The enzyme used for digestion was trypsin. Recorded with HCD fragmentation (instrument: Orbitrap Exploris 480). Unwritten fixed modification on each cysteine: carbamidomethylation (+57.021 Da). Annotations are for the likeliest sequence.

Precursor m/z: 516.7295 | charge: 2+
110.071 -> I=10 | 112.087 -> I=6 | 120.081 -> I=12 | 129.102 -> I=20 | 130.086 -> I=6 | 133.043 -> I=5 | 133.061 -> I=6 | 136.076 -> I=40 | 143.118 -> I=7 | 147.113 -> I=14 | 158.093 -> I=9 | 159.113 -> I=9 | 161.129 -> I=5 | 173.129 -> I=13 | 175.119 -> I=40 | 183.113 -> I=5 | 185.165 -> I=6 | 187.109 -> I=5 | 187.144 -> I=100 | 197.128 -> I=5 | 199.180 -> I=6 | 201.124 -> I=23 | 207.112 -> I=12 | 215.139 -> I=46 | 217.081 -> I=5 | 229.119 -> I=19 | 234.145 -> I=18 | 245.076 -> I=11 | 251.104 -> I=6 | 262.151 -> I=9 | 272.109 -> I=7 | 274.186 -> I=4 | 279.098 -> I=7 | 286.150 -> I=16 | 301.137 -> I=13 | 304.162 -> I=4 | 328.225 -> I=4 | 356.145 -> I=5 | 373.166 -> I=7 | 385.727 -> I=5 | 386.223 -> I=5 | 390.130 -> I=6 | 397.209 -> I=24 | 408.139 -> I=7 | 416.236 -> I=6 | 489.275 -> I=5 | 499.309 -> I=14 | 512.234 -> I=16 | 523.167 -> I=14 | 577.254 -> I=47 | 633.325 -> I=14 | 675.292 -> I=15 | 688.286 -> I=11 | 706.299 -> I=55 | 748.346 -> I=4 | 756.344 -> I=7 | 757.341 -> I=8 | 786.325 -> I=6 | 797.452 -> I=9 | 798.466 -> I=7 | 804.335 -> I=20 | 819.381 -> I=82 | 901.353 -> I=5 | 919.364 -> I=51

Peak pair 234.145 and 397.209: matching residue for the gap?
Gap 163.064: tyrosine (Y), residue mass 163.063.

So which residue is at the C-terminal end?
The residue is lysine (K).

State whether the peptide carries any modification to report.
Modifications to report: none.

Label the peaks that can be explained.
147.11 y1+, 234.15 y2+, 397.21 y3+, 512.23 y4+, 675.29 y5+, 804.34 y6+, 919.36 y7+, 229.12 b2+, 129.10 y1-H2O+, 130.09 y1-NH3+, 786.33 y6-H2O+, 901.35 y7-H2O+, 201.12 a2+, 390.13 DEY-H2O internal, 408.14 DEY internal, 523.17 DEYD internal, 136.08 immonium Y

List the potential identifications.
IDEYDYSK (prob. 0.99)

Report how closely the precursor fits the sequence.
The theoretical value, m/z 516.7297, yields a relative error of -0.3 ppm.

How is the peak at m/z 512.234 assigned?
m/z 512.234 is identified as y4+, representing the last 4 residues (DYSK), charge 1+.

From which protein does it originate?
Succinate dehydrogenase [ubiquinone] flavoprotein subunit, mitochondrial (SDHA, P31040), residues 601 to 608.